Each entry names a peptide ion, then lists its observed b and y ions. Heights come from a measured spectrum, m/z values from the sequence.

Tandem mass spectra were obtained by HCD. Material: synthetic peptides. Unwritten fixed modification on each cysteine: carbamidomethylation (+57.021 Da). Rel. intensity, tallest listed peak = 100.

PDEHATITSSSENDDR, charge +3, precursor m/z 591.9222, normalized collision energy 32
175.119|42 <y1+>, 290.146|64 <y2+>, 326.140|63 <b6++>, 405.173|19 <y3+>, 433.206|39 <b8++>, 519.216|89 <y4+>, 550.226|36 <b5+>, 648.258|78 <y5+>
651.273|84 <b6+>, 735.290|100 <y6+>, 764.357|54 <b7+>, 822.322|97 <y7+>, 909.354|99 <y8+>, 1010.402|65 <y9+>

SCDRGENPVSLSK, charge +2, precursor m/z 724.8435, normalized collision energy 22
147.113|31 <y1+>, 234.145|100 <y2+>, 347.229|43 <y3+>, 434.261|74 <y4+>, 508.217|19 <b9++>, 543.799|68 <y10++>, 551.733|30 <b10++>, 630.382|43 <y6+>
651.791|46 <b12++>, 705.262|22 <b6+>, 744.425|30 <y7+>, 819.305|58 <b7+>, 1015.426|74 <b9+>, 1102.458|37 <b10+>, 1215.542|83 <b11+>, 1302.574|46 <b12+>

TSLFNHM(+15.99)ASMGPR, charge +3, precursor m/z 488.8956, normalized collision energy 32
175.119|40 <y1+>, 189.087|97 <b2+>, 329.193|33 <y3+>, 451.702|100 <y8++>, 460.234|42 <y4+>, 508.724|56 <y9++>, 547.266|61 <y5+>, 582.258|97 <y10++>
618.303|96 <y6+>, 638.800|33 <y11++>, 682.316|50 <y12++>, 765.338|49 <y7+>

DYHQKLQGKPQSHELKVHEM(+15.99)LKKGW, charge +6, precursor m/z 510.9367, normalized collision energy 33
205.097|34 <y1+>, 262.119|36 <y2+>, 279.098|17 <b2+>, 316.200|4 <y5++>, 348.848|15 <y8+++>, 381.871|23 <y9+++>, 389.718|10 <y6++>, 390.214|49 <y3+>
393.201|15 <b6++>, 416.156|58 <b3+>, 424.569|19 <y10+++>, 454.239|34 <y7++>, 462.264|61 <y11+++>, 505.278|72 <y12+++>, 516.595|48 <b13+++>, 518.309|27 <y4+>
522.768|100 <y8++>, 544.215|29 <b4+>, 549.788|57 <b9++>, 550.964|25 <y13+++>, 559.609|78 <b14+++>, 572.303|97 <y9++>, 579.975|9 <y14+++>, 597.304|23 <b15+++>
598.315|24 <b10++>, 631.393|18 <y5+>, 636.350|38 <y10++>, 655.012|63 <y16+++>, 672.310|31 <b5+>, 692.892|23 <y11++>, 716.718|13 <y18+++>, 757.413|17 <y12++>
759.404|9 <y19+++>, 778.428|9 <y6+>, 869.459|9 <y14++>, 907.471|8 <y7+>

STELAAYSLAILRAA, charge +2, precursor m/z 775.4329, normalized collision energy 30
161.092|11 <y2+>, 189.087|15 <b2+>, 317.193|31 <y3+>, 318.130|55 <b3+>, 430.277|34 <y4+>, 431.214|25 <b4+>, 502.251|24 <b5+>, 543.361|31 <y5+>
573.288|17 <b6+>, 614.398|49 <y6+>, 727.482|28 <y7+>, 736.351|5 <b7+>, 814.515|79 <y8+>, 823.383|3 <b8+>, 936.467|2 <b9+>, 977.578|97 <y9+>
1007.504|2 <b10+>, 1048.615|100 <y10+>, 1119.652|77 <y11+>, 1232.736|15 <y12+>, 1361.779|5 <y13+>

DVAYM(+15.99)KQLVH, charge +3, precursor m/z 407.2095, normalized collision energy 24
156.077|37 <y1+>, 215.103|16 <b2+>, 255.145|4 <y2+>, 286.140|1 <b3+>, 312.695|1 <y5++>, 368.229|3 <y3+>, 386.213|12 <y6++>, 467.744|22 <y7++>
496.288|3 <y4+>, 503.263|100 <y8++>, 552.797|2 <y9++>, 624.383|8 <y5+>, 771.418|6 <y6+>

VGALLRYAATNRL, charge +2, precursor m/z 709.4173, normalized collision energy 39
132.102|3 <y1+>, 157.097|58 <b2+>, 228.134|100 <b3+>, 288.203|6 <y2+>, 341.218|22 <b4+>, 402.246|6 <y3+>, 422.756|1 <b8++>, 454.302|5 <b5+>
482.770|6 <y8++>, 503.294|7 <y4+>, 539.312|6 <y9++>, 574.331|14 <y5+>, 595.854|2 <y10++>, 610.404|18 <b6+>, 631.372|7 <y11++>, 643.870|20 <b12++>
645.368|26 <y6+>, 659.883|2 <y12++>, 773.467|5 <b7+>, 808.431|41 <y7+>, 844.504|11 <b8+>, 915.541|17 <b9+>, 964.532|1 <y8+>, 1016.589|9 <b10+>
1130.632|12 <b11+>

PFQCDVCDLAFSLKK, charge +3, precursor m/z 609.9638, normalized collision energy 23
147.113|24 <y1+>, 245.128|45 <b2+>, 275.208|7 <y2+>, 311.700|9 <y5++>, 347.218|9 <y6++>, 373.187|24 <b3+>, 403.760|22 <y7++>, 461.274|7 <y8++>
475.324|21 <y4+>, 533.218|9 <b4+>, 541.289|31 <y9++>, 590.823|32 <y10++>, 622.392|83 <y5+>, 648.245|36 <b5+>, 648.337|8 <y11++>, 693.429|91 <y6+>
728.352|46 <y12++>, 747.313|58 <b6+>, 792.381|100 <y13++>, 806.513|19 <y7+>, 865.916|58 <y14++>, 907.344|8 <b7+>, 921.540|40 <y8+>, 1022.371|69 <b8+>
1081.571|23 <y9+>, 1135.455|9 <b9+>, 1206.492|7 <b10+>

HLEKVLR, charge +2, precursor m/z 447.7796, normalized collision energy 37
175.119|100 <y1+>, 251.150|36 <b2+>, 288.203|21 <y2+>, 387.271|22 <y3+>, 515.366|33 <y4+>, 644.409|84 <y5+>, 720.440|14 <b6+>, 757.493|72 <y6+>

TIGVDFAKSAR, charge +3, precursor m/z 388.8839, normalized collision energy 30
175.119|12 <y1+>, 215.139|13 <b2+>, 231.145|4 <y4++>, 246.156|6 <y2+>, 266.664|8 <y5++>, 272.160|1 <b3+>, 333.188|34 <y3+>, 340.198|36 <y6++>
397.711|54 <y7++>, 447.246|13 <y8++>, 461.283|52 <y4+>, 475.756|100 <y9++>, 532.320|76 <y5+>, 679.389|44 <y6+>, 794.416|90 <y7+>, 893.484|1 <y8+>
950.505|4 <y9+>

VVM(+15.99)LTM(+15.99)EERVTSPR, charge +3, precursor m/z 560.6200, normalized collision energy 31
175.119|12 <y1+>, 199.144|28 <b2+>, 272.172|2 <y2+>, 346.180|19 <b3+>, 358.214|2 <y6++>, 422.735|8 <y7++>, 460.251|2 <y4+>, 487.257|2 <y8++>
559.320|3 <y5+>, 611.298|46 <y10++>, 667.840|77 <y11++>, 741.358|100 <y12++>, 790.892|9 <y13++>